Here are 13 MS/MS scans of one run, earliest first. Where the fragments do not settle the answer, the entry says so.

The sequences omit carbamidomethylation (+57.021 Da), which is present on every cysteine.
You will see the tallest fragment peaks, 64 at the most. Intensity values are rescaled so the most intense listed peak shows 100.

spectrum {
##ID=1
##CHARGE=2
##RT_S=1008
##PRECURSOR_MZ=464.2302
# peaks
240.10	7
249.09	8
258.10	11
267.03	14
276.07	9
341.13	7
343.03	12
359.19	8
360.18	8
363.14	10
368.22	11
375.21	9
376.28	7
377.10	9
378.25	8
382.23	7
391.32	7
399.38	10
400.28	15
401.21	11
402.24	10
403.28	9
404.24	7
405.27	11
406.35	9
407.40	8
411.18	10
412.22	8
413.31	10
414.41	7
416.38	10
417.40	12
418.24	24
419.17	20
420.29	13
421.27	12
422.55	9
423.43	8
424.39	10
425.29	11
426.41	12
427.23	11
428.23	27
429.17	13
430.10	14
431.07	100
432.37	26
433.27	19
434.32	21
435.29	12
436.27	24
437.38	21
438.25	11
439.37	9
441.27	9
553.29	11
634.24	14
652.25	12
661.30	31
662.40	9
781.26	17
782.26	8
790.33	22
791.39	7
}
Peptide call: HENATVEK
Confidence in the match: more likely than not
Peak labels:
249.09,b(2)-H2O
258.10,y(2)-H2O
267.03,b(2)
276.07,y(2)
363.14,b(3)-H2O
375.21,y(3)
391.32,b(7) 2+
634.24,b(6)-H2O
652.25,b(6)
661.30,y(6)
662.40,y(6) iso1
781.26,b(7)
782.26,b(7) iso1
790.33,y(7)
791.39,y(7) iso1

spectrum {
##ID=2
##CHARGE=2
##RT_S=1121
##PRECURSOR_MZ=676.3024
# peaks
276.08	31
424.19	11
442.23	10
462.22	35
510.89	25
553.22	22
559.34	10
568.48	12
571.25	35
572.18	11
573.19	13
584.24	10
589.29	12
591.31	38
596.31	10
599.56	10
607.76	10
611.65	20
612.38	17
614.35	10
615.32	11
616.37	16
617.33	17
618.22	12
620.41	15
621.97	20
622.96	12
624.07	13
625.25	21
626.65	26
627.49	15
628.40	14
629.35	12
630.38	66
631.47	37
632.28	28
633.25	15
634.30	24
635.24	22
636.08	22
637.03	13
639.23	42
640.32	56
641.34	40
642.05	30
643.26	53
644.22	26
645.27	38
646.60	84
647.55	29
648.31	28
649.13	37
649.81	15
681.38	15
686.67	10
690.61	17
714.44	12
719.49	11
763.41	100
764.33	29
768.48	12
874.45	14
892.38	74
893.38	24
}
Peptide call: ESDKETAEGETR
Confidence in the match: almost certain
Molecular formula: C52H86N16O26 | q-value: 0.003 | From protein: Uncharacterized protein (TCDM_07708, V5BE04)
Peak labels:
276.08,y(2)
442.23,b(4)-H2O
462.22,y(4)
510.89,y(9) 2+
568.48,y(10) 2+
571.25,b(5)-H2O
589.29,b(5)
591.31,y(5)
763.41,y(7)
764.33,y(7) iso1
892.38,y(8)
893.38,y(8) iso1

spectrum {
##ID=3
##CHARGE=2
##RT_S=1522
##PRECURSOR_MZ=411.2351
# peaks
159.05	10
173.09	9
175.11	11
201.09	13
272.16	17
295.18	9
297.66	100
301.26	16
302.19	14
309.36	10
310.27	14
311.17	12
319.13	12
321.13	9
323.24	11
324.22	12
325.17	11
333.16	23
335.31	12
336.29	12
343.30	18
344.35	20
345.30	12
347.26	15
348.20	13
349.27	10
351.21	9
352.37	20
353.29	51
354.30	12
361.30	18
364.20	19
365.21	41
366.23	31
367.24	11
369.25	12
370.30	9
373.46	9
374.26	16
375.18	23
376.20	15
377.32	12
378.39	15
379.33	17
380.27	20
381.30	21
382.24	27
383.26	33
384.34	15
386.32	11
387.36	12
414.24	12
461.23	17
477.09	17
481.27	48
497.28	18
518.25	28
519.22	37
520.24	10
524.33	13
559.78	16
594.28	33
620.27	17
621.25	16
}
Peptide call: VGAPPQPR
Confidence in the match: highly likely
Molecular formula: C36H60N12O10 | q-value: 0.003 | From protein: RNA-binding protein (TCDM_01491, V5B929)
Peak labels:
175.11,y(1)
272.16,y(2)
297.66,y(5) 2+
382.24,y(3)-H2O
497.28,y(4)
594.28,y(5)

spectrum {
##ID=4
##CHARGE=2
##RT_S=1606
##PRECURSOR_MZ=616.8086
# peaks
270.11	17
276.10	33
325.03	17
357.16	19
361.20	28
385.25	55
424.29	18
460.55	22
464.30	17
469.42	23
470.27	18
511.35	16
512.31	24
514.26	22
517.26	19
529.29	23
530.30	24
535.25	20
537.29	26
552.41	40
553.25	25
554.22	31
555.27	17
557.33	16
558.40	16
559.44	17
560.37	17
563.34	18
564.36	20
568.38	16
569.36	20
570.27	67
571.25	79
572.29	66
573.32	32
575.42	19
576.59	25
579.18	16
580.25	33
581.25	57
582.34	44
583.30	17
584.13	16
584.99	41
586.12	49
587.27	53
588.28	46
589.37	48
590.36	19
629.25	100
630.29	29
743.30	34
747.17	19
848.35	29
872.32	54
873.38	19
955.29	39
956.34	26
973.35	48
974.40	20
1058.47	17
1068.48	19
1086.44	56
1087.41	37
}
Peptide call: RIDEDNETLK
Confidence in the match: highly likely
Molecular formula: C50H85N15O21 | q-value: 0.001
Peak labels:
270.11,b(2)
357.16,a(3)
361.20,y(3)
385.25,b(3)
514.26,b(4)
629.25,b(5)
630.29,b(5) iso1
743.30,b(6)
848.35,y(7)
872.32,b(7)
873.38,b(7) iso1
973.35,b(8)
974.40,b(8) iso1
1058.47,y(9)-H2O or a(9)
1068.48,b(9)-H2O
1086.44,b(9)
1087.41,b(9) iso1

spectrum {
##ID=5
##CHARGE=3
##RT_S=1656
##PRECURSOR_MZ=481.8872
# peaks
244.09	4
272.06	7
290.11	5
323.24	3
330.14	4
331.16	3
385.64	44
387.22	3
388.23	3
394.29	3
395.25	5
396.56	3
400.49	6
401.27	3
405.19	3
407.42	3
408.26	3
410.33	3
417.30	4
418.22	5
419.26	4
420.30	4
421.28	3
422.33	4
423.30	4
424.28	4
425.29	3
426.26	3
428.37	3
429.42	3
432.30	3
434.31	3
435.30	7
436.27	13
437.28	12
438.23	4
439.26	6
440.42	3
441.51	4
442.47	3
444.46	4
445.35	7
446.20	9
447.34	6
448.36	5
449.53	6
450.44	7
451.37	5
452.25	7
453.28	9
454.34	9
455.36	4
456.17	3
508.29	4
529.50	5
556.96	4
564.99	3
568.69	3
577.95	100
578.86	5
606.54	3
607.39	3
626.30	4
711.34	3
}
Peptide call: unknown

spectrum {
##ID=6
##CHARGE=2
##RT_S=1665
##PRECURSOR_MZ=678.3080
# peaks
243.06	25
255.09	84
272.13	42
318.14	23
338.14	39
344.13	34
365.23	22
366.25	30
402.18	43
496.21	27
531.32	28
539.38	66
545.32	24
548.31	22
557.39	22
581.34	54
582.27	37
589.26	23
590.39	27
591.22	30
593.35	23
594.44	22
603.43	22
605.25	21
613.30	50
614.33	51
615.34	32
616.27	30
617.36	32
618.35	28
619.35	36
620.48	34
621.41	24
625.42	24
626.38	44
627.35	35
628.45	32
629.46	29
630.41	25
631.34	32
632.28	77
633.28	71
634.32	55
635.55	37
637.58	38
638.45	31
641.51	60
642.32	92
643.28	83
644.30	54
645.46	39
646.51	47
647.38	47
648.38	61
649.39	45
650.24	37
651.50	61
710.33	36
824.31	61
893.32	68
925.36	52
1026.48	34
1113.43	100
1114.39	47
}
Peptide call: LESTTNENEYR
Confidence in the match: almost certain
Molecular formula: C55H86N16O24 | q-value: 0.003
Peak labels:
243.06,b(2)
338.14,y(2)
548.31,y(9)-H2O 2+
557.39,y(9) 2+
581.34,y(4)
710.33,y(5)
824.31,y(6)
925.36,y(7)
1026.48,y(8)
1113.43,y(9)
1114.39,y(9) iso1

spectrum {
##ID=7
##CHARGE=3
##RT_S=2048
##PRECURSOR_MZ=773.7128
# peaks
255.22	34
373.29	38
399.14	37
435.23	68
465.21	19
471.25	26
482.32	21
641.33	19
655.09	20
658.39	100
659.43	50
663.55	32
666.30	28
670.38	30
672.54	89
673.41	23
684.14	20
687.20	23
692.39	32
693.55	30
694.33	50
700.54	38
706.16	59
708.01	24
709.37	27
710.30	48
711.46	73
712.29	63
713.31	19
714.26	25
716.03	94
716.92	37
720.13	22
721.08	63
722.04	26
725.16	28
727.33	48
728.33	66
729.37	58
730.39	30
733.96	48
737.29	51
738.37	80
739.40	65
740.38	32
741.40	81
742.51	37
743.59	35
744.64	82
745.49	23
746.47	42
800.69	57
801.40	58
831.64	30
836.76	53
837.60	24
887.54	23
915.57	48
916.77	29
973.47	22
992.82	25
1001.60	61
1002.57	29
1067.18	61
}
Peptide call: SVMGDGTAVASPSSAPTASQAGNKK
Confidence in the match: highly likely
Molecular formula: C94H159N29O37S | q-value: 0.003 | From protein: RNA-binding protein (TCDM_03300, V5BJN3)
Peak labels:
672.54,y(14) 2+
716.03,y(15) 2+
801.40,y(17) 2+
836.76,y(18) 2+
915.57,y(20) 2+
973.47,y(21) 2+
1001.60,y(10) or y(22) 2+
1067.18,y(23) 2+

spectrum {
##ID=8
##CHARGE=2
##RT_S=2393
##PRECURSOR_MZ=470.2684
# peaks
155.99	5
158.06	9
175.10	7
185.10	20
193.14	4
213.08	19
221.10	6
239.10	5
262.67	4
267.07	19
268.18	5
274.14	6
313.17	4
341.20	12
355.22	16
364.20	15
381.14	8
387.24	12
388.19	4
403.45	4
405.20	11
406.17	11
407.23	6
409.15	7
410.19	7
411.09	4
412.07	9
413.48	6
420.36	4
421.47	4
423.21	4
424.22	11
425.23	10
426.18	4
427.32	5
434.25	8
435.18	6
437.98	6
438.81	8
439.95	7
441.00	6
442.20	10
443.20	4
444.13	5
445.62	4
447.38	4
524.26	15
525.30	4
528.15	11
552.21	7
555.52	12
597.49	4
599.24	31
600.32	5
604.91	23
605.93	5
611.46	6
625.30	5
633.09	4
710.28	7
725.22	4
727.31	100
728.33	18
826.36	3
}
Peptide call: LVQAFYAK
Confidence in the match: highly likely
Molecular formula: C46H70N10O11 | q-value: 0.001 | From protein: Putative U2 small nuclear ribonucleoprotein B (C3747_47g340c, A0A2V2WHW1)
Peak labels:
185.10,a(2)
213.08,b(2)
313.17,a(3)
341.20,b(3)
364.20,y(6) 2+ or y(3)-NH3
381.14,y(3)
412.07,b(4)
528.15,y(4)
599.24,y(5)
600.32,y(5) iso1
710.28,y(6)-NH3
727.31,y(6)
728.33,y(6) iso1
826.36,y(7)

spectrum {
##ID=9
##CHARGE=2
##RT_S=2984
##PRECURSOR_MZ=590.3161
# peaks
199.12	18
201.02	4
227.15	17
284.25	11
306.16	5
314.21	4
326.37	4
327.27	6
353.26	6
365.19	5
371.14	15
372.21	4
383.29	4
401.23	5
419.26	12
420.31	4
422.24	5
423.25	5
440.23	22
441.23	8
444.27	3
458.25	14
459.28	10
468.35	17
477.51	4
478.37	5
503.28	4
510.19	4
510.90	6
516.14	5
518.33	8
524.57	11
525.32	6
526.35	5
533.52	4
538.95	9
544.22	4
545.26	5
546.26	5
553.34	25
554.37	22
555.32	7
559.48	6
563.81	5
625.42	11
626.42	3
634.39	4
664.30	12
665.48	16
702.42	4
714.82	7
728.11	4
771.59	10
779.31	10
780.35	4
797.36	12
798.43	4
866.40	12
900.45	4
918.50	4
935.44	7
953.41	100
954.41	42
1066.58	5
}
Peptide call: ILSSDADLFAK
Confidence in the match: almost certain
Molecular formula: C53H86N12O18 | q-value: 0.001 | From protein: T-complex protein 1 subunit alpha (TCDM_02683, V5B5Q0)
Peak labels:
199.12,a(2)
201.02,y(2)-NH3
227.15,b(2)
314.21,b(3)
365.19,y(3)
383.29,b(4)-H2O
401.23,b(4)
468.35,y(9)-H2O 2+
478.37,y(4)
516.14,b(5)
664.30,y(6)
702.42,b(7)
779.31,y(7)
780.35,y(7) iso1
797.36,b(8)-H2O
798.43,b(8)-H2O iso1
866.40,y(8)
935.44,y(9)-H2O
953.41,y(9)
954.41,y(9) iso1
1066.58,y(10)

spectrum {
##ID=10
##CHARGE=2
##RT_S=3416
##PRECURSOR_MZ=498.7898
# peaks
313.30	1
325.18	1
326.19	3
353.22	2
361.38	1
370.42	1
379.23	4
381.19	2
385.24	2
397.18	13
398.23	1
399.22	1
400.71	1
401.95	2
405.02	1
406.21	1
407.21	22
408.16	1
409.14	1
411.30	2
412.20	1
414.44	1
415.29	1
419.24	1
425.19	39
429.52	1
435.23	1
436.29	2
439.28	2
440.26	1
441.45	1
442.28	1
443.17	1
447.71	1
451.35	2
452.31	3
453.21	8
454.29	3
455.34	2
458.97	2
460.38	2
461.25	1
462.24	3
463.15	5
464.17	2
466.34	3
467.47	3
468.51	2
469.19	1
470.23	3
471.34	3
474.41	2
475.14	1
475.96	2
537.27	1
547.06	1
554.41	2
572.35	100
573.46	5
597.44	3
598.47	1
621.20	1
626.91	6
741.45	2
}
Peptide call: unassigned

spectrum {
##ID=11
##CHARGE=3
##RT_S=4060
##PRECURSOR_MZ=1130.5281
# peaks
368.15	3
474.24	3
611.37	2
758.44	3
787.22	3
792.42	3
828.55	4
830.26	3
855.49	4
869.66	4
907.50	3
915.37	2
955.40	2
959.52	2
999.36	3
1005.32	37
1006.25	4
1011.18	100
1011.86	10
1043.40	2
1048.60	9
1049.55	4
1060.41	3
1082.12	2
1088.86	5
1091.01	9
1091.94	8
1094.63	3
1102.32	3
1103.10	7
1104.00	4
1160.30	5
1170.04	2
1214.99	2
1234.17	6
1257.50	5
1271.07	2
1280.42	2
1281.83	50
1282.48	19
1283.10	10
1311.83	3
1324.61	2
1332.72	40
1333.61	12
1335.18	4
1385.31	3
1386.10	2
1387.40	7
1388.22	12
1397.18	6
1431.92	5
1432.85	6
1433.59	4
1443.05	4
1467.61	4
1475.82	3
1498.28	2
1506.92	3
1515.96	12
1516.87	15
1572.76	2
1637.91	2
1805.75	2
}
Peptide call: DMLPAAQTPFNPSTALCTQWVNTSFHPDSR
Confidence in the match: highly likely
Molecular formula: C148H221N41O47S2 | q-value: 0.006 | From protein: Uncharacterized protein (TCDM_06308, V5DD51)
Peak labels:
474.24,y(4)
611.37,y(5)
758.44,y(6)
907.50,b(9)-H2O
1048.60,y(28) 3+
1060.41,y(9)
1281.83,y(22) 2+
1431.92,y(25) 2+
1515.96,y(27) 2+

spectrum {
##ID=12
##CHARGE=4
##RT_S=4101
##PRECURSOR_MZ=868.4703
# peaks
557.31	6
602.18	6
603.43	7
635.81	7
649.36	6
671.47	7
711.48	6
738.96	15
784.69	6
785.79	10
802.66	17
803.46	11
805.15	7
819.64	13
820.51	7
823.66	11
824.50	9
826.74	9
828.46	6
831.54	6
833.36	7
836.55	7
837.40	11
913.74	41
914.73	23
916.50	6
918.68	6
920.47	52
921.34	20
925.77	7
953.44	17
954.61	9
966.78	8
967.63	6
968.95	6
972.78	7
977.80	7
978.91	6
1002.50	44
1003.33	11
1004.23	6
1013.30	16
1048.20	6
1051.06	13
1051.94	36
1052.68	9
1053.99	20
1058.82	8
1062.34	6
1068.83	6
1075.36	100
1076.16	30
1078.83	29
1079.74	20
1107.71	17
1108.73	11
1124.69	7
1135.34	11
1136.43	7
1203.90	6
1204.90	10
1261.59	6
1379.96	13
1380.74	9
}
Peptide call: TM(+15.99)AFM(+15.99)VPAALHIMAQPPVRPGDGPIALVLAPTR
Confidence in the match: more likely than not
Peak labels:
557.31,y(5)
823.66,b(15) 2+ or y(8)-NH3
913.74,y(18) 2+
920.47,b(17) 2+ or y(27) 3+
953.44,y(9) or y(28) 3+
977.80,y(19) 2+
1002.50,y(29) 3+
1013.30,y(20) 2+
1048.20,b(19) 2+
1075.36,y(31) 3+
1078.83,y(21) 2+
1107.71,y(11)
1108.73,y(11) iso1
1135.34,y(22) 2+
1203.90,y(23) 2+
1379.96,y(27) 2+

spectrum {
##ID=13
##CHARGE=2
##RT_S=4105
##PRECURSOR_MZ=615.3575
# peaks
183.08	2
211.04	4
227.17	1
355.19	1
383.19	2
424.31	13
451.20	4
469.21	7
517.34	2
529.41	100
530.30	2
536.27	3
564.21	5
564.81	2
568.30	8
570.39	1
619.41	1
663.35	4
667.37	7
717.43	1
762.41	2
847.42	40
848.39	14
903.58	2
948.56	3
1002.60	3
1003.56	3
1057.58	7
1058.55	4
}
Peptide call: TAPLPMAFLLR
Confidence in the match: highly likely
Molecular formula: C58H96N14O13S | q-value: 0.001
Peak labels:
424.31,y(7) 2+
529.41,y(9) 2+
564.81,y(10) 2+
847.42,y(7)
848.39,y(7) iso1
1057.58,y(9)
1058.55,y(9) iso1

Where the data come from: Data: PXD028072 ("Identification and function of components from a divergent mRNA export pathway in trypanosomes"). Origin (species): Trypanosoma cruzi Dm28c. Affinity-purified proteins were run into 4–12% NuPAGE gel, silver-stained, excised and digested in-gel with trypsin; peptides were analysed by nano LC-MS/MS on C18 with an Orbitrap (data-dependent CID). Experimental condition: strain: Dm28c; treatment: pull-down bait TcSub2. Proteins were subjected to digestion with trypsin. Instrument = LTQ Orbitrap XL ETD. Fragments were measured at unit resolution, so match them within 0.5 m/z.